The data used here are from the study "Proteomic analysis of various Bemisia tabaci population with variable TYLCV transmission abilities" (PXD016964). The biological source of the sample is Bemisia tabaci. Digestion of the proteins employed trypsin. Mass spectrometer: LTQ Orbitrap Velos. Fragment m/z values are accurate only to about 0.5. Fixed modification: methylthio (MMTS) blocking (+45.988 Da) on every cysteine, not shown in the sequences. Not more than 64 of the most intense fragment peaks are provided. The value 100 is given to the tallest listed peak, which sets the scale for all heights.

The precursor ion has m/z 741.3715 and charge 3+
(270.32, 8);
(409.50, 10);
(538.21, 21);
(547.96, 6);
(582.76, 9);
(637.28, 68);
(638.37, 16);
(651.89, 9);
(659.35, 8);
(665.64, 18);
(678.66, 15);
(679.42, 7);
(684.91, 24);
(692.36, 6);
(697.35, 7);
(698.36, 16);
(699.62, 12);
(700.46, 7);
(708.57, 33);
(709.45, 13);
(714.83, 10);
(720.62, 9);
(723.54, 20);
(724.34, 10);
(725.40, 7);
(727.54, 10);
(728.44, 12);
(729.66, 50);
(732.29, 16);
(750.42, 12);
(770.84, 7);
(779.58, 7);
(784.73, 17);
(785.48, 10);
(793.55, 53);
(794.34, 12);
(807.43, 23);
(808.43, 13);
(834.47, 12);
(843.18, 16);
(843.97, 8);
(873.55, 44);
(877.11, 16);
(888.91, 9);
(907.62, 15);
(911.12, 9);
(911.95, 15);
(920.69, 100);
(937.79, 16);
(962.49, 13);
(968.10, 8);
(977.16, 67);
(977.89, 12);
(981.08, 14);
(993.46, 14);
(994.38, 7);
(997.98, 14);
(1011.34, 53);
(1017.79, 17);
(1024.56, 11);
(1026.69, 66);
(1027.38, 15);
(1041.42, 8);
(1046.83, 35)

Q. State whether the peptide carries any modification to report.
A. No reportable modification.

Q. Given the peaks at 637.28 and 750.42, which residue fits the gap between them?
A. The residue mass of leucine or isoleucine (L/I) is 113.08, which matches the gap of 113.14.

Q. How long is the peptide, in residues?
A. Residues: 21.

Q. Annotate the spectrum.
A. b3 (270.32), y4 (538.21), y10^2 (547.96), y5 (637.28), y5 iso1 (638.37), y18^3 (651.89), y19^3 (684.91), b14^2 (708.57), y6-H2O (732.29), y6 (750.42), b16^2 (793.55), y7 (807.43), y7 iso1 (808.43), b17^2 (843.18), y16^2 (877.11), b18^2 (907.62), y17^2 (920.69), y18-H2O^2 (968.10), y18^2 (977.16), b19^2 (981.08), y9 (993.46), y9 iso1 (994.38), b20^2 (1024.56), y19^2 (1026.69), b10 (1041.42)

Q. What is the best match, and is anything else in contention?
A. AVVISDERGNSTGEGIVEFSR
Confidence in the match: 99%
Other possibilities: -

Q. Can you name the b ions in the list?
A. b3, b10, b14, b16, b17, b18, b19 and b20.

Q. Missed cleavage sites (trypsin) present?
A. Yes, 1: after R8.